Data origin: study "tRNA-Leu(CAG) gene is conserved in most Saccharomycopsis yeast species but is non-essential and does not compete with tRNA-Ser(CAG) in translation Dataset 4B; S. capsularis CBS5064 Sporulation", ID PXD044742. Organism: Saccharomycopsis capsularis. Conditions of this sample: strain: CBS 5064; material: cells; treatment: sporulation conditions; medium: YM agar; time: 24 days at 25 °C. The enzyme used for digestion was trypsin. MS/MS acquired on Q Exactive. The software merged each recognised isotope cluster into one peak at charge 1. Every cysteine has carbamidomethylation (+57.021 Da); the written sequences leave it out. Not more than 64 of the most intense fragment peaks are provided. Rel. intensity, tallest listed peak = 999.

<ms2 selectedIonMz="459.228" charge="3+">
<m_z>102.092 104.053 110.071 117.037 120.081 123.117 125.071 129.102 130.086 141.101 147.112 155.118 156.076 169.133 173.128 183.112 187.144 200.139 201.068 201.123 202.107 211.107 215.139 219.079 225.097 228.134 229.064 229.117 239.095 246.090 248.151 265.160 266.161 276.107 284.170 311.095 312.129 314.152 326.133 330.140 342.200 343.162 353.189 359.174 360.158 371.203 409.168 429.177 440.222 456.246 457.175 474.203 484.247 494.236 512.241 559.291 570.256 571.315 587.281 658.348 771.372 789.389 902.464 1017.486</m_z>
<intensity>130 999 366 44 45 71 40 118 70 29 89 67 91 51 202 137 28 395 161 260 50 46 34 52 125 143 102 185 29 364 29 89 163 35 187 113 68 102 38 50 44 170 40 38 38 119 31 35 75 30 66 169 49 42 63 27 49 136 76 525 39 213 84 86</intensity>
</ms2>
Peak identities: y1 +K (147.112), y2 +H (284.170), y3 +S (371.203), y5 +IS (571.315), y6 +S (658.348), y7 +M (789.389), b2 +LN (228.134), b4 +ID (456.246), b5 +M (587.281), y1-H2O (129.102), y1-NH3 (130.086), y2-H2O (266.161), y3-H2O (353.189), y4-H2O (440.222), y7-H2O (771.372), b2-NH3 (211.107), b5-NH3 (570.256), a2 (200.139), a5 (559.291), int SI-CO (173.128), int SI-H2O (183.112), int MS-H2O (201.068), int SI (201.123), int MS (219.079), int SH (225.097), int ID (229.117), int SSH (312.129), int NID (343.162), int IDM (360.158), int NIDM (474.203), Imm-M (104.053), Imm-H (110.071)
Proposed peptide: LNIDMMSISSHK
Estimated confidence: confident, 98%
PTMs: none; Calculated monoisotopic mass: 1374.6636 Da; Bond coverage: 8 of 11; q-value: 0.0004; Protein match: Cysteine desulfurase, mitochondrial (DASC09_043380, A0AAV5QQF2); Neutral mass: 1374.662 Da; Residues whose order the peaks leave open: L1-N2, I3-D4, I8-S9